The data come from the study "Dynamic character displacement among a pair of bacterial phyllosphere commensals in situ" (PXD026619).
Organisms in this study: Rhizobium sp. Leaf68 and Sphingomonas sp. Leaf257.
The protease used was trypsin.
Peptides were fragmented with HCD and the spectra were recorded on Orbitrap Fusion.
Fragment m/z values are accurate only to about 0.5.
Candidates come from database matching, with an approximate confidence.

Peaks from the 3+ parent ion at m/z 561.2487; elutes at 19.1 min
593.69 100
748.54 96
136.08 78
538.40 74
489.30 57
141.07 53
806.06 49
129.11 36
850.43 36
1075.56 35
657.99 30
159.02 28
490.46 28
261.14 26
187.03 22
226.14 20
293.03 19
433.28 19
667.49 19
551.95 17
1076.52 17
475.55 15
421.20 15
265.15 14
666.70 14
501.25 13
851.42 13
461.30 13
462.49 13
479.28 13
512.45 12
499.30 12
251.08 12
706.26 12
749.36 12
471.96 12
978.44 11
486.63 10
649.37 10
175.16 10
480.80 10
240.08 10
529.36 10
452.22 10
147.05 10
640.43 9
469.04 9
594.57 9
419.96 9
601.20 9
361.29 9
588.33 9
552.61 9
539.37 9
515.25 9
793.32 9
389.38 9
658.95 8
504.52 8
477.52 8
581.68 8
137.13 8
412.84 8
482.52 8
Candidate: ADYEQPKSGGC[Carbamidomethyl]PMGGK
Probability: 0.99
Elemental formula: C69H108N20O25S2
Calculated monoisotopic mass: 1680.7236 Da
Explained intensity: 48%
Bonds covered: 11 of 15
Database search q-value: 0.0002
From protein: Catalase-peroxidase (katG, A0ABU5LLH5)
Assignments:
593.69 100 ?
748.54 96 y_14++
136.08 78 imm. Y
538.40 74 y_11++
489.30 57 y_5+
141.07 53 ?
806.06 49 y_15++
129.11 36 y_1-H2O+
850.43 36 y_9+
1075.56 35 y_11+
657.99 30 y_13-H2O++
159.02 28 ?
490.46 28 ?
261.14 26 y_3+
187.03 22 b_2+
226.14 20 ?
293.03 19 ?
433.28 19 ?
667.49 19 ?
551.95 17 ?
1076.52 17 y_11+ M+1
475.55 15 ?
421.20 15 ?
265.15 14 ?
666.70 14 ?
501.25 13 ?
851.42 13 y_9+ M+1
461.30 13 ?
462.49 13 ?
479.28 13 b_4+
512.45 12 ?
499.30 12 ?
251.08 12 ?
706.26 12 y_7+
749.36 12 ?
471.96 12 ?
978.44 11 y_10+
486.63 10 ?
649.37 10 y_6+
175.16 10 ?
480.80 10 ?
240.08 10 ?
529.36 10 ?
452.22 10 ?
147.05 10 y_1+
640.43 9 ?
469.04 9 ?
594.57 9 ?
419.96 9 ?
601.20 9 ?
361.29 9 ?
588.33 9 b_11-H2O++
552.61 9 ?
539.37 9 ?
515.25 9 ?
793.32 9 ?
389.38 9 ?
658.95 8 ?
504.52 8 ?
477.52 8 ?
581.68 8 ?
137.13 8 ?
412.84 8 ?
482.52 8 ?